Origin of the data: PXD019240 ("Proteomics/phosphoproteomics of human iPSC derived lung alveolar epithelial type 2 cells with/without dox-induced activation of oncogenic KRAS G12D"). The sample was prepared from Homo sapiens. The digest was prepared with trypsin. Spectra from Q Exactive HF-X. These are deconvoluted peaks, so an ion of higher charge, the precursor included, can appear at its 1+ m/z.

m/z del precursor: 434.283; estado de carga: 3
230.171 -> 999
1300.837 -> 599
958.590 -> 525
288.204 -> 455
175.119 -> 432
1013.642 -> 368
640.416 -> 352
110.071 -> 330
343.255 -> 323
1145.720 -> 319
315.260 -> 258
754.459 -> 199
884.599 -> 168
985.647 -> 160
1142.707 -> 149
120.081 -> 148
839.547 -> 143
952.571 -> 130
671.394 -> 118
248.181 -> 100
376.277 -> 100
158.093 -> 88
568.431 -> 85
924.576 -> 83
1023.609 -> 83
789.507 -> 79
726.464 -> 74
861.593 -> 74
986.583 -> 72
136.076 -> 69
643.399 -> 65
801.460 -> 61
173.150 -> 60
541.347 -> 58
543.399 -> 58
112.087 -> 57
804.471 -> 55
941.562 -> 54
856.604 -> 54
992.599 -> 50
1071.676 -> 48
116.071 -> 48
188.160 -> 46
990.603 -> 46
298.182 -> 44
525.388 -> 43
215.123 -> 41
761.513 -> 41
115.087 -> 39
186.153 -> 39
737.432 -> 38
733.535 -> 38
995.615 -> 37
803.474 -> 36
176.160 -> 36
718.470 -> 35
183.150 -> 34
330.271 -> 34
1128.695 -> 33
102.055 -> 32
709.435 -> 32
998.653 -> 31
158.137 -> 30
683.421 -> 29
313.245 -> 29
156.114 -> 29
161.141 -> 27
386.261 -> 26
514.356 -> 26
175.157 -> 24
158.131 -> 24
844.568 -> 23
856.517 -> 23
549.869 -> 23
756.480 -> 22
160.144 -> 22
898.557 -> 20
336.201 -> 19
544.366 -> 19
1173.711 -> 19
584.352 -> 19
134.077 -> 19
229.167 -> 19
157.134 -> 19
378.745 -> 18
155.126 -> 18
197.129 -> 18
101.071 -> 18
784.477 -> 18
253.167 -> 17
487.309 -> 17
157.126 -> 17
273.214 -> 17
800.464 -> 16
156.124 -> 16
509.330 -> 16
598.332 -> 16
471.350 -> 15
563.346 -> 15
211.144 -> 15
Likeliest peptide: [TMT6plex]-IPSK[TMT6plex]ELR
Posterior probability: 0.75
Measured neutral mass: 1299.827 Da
Peak assignments: 175.119 (y1); 288.204 (y2); 958.590 (y6); 343.255 (b1); 884.599 (b4); 1013.642 (b5); 158.093 (y1-NH3); 941.562 (y6-NH3); 509.330 (b3-H2O); 315.260 (a1); 856.604 (a4); 985.647 (a5); 1300.837 (p); 671.394 (int. PSK[TMT6plex]E); 784.477 (int. PSK[TMT6plex]EL); 102.055 (imm. E); 112.087 (imm. R-NH3); 230.171 (cleaved tag)